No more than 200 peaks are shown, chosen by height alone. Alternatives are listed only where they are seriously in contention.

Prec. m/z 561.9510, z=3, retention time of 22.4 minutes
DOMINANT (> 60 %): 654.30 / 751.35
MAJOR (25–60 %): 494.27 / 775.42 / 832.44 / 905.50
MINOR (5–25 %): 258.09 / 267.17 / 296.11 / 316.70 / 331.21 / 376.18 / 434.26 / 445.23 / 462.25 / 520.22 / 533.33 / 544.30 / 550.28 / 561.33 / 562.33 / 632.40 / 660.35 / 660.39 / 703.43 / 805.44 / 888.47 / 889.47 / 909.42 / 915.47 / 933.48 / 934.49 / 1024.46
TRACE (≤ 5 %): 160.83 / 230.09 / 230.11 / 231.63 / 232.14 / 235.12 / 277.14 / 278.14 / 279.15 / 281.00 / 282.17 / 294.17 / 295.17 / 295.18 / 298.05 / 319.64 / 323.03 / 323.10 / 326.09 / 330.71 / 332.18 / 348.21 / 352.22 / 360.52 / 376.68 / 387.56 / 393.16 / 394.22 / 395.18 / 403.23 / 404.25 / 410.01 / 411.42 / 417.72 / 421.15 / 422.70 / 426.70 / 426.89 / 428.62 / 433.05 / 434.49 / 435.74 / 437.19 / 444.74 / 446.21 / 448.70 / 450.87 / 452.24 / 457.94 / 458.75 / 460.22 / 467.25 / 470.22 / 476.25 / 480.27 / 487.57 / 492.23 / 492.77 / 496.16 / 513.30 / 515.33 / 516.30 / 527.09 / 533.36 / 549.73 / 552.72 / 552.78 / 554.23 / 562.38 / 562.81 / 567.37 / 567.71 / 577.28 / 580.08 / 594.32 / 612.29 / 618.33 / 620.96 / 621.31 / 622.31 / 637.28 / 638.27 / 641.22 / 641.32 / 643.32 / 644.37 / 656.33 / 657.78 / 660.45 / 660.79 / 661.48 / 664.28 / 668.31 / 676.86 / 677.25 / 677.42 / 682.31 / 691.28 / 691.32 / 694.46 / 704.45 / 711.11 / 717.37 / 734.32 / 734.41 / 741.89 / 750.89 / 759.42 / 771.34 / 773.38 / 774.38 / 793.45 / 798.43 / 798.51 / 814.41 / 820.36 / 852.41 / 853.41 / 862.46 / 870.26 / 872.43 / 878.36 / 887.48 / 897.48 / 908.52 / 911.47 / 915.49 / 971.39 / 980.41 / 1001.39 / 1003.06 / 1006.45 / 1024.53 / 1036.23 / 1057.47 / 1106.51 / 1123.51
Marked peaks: 232.14: y2 +GR, 331.21: y3 +V, 494.27: y4 +Y, 654.30: y5 +C[Carbamidomethyl], 751.35: y6 +P, 376.18: y6^2+, 852.41: y7 +T, 426.70: y7^2+, 909.42: y8 +G, 1024.46: y9 +D, 1123.51: y10 +V, 294.17: b2 +HR, 462.25: b4 +PA, 231.63: b4^2+, 660.39: b6 +VV, 330.71: b6^2+, 775.42: b7 +D, 832.44: b8 +G, 933.48: b9 +T, 467.25: b9^2+, 637.28: y5-NH3, 734.32: y6-NH3, 446.21: y8-H2O^2+, 1006.45: y9-H2O, 277.14: b2-NH3, 445.23: b4-NH3, 544.30: b5-NH3, 915.47: b9-H2O, 668.31: b12-H2O^2+, 434.26: a4, 632.40: a6, 905.50: a9, 421.15: internal-PC[Carbamidomethyl]Y, 520.22: internal-PC[Carbamidomethyl]YV, 376.68: y6^2+ M+1, 934.49: b9 M+1
Sequences that fit:
* HRPAVVDGTPC[Carbamidomethyl]YVGR: 99%
Error: +0.0 ppm
Explained intensity: 56%
Bonds covered: 11 of 14
Precursor neutral mass: 1682.831 Da
Residues whose order the peaks leave open: H1-R2, P3-A4, G14-R15

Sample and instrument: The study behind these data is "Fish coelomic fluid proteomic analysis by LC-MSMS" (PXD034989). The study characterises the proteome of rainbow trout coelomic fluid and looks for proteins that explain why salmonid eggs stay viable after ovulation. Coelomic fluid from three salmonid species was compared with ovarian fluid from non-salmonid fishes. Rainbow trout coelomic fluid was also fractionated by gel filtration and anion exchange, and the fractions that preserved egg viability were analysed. The sample was digested using trypsin. The experiment used timsTOF Pro as its mass spectrometer.